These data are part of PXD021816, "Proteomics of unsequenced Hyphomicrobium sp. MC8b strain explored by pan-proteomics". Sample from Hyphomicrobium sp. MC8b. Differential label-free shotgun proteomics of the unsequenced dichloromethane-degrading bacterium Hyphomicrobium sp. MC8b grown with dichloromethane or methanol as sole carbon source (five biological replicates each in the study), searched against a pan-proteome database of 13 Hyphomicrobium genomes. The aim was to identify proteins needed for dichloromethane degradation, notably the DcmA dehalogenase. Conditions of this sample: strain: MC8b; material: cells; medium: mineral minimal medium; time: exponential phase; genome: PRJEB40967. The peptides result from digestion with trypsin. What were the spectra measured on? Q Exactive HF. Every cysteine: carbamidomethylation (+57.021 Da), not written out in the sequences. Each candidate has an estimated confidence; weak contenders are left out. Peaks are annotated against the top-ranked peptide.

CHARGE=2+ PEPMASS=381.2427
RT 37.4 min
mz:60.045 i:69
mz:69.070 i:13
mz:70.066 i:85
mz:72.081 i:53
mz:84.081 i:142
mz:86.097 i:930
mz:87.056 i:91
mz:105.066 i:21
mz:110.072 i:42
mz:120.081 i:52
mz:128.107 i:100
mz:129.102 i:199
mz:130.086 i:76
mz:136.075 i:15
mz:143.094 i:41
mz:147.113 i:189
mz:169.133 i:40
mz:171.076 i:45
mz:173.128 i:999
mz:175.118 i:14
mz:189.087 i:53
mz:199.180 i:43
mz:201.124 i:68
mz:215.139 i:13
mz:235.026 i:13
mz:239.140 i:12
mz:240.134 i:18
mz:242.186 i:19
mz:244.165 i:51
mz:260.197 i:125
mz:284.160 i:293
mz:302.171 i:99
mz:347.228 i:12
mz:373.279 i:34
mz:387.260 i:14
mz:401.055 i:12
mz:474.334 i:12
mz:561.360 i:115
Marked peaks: 60.05 a(1); 84.08 imm K-NH3; 86.10 imm L/I; 129.10 y(1)-H2O; 130.09 y(1)-NH3; 147.11 y(1); 171.08 int. ST-H2O; 173.13 a(2); 189.09 int. ST; 201.12 b(2); 215.14 int. TL; 242.19 y(2)-H2O; 260.20 y(2); 284.16 int. IST-H2O; 302.17 int. IST; 373.28 y(3); 474.33 y(4); 561.36 y(5)
Sequence: SISTLIK
Certainty: 0.98
Elemental formula: C34H64N8O11
Calculated mass: 760.4695 Da
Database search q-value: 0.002
From protein: Patatin-like phospholipase (SAMN04488557_0732, A0A1I7MY31)
Observed mass: 760.471 Da
Residues whose order the peaks leave open: S1-I2